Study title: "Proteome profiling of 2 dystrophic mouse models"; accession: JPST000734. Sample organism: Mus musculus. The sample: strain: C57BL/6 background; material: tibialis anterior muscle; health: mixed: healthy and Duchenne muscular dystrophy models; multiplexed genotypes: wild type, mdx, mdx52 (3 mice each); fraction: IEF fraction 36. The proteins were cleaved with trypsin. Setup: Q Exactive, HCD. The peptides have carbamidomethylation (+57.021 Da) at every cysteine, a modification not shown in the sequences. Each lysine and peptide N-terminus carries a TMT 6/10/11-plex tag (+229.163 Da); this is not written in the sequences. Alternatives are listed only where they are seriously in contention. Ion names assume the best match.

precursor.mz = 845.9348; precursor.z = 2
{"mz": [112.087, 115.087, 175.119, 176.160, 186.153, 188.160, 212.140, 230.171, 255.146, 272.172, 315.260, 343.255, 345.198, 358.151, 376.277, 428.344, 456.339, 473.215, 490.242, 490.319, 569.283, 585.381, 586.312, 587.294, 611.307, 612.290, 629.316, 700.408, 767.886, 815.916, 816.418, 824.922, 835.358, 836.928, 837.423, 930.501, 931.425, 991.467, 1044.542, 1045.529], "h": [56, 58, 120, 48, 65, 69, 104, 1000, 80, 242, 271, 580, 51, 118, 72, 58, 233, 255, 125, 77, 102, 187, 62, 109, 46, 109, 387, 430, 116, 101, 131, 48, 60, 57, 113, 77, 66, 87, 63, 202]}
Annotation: y1+ 175.119, y2+ 272.172, y7+ 991.467, b1+ 343.255, b2+ 456.339, b3+ 585.381, b4+ 700.408, b6+ 930.501, b7+ 1045.529, y2-NH3+ 255.146, y4-NH3+ 629.316, a1+ 315.260, a2+ 428.344, prec-H2O++ 836.928, prec-NH3++ 837.423, immonium R-NH3 112.087, tag ion 230.171
Top candidate: LIEDTEDW[Dioxidation]RPR, 80% / LIEDTEDRW[Dioxidation]PR, 5%
Neutral mass: 1689.855 Da